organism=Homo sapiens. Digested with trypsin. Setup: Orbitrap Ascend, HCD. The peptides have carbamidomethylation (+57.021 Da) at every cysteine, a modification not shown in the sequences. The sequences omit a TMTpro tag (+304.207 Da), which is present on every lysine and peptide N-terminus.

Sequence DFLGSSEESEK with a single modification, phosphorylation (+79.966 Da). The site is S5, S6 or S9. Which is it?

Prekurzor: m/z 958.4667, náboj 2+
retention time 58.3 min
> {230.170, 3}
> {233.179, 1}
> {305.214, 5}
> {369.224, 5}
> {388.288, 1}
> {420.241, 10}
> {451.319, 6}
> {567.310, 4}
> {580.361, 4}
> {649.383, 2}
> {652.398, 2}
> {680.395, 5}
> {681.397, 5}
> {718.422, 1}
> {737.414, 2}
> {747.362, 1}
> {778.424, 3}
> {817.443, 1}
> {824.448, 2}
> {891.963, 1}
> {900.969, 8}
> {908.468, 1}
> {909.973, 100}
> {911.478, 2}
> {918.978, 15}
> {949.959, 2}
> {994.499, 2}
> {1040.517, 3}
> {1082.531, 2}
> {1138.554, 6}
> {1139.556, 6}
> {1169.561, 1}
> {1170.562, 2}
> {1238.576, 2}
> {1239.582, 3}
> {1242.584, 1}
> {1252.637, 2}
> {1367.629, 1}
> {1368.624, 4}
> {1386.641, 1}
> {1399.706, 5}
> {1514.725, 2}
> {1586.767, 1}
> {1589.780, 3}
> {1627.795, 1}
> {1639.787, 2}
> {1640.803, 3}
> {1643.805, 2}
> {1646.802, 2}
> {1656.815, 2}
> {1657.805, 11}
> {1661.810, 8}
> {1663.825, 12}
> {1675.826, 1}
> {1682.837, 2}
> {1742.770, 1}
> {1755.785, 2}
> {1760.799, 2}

The assignment to S9 agrees with b6 at 911.478, b7 at 1040.517 and b8 at 1169.561, while the assignment to S6 does not. S9 fits b5 at 824.448, b6 at 911.478 and b7 at 1040.517; the alternative, S5, fails to. With the modification at S9, the peptide reads DFLGSSEES[+79.9663]EK.

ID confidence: secure, 99%
Peak annotations: intact tag at 305.214, b1 at 420.241, y1 at 451.319, b2 at 567.310, y2 at 580.361, y3-H3PO4 at 649.383, a3 at 652.398, b3 at 680.395, b4 at 737.414, y3 at 747.362, y4-H3PO4 at 778.424, b5 at 824.448, b6 at 911.478, y6-H3PO4 at 994.499, b7 at 1040.517, y8-H3PO4 at 1138.554, y8-H3PO4 isotope at 1139.556, b8 at 1169.561, b9-H3PO4 at 1238.576, b10-H3PO4 at 1367.629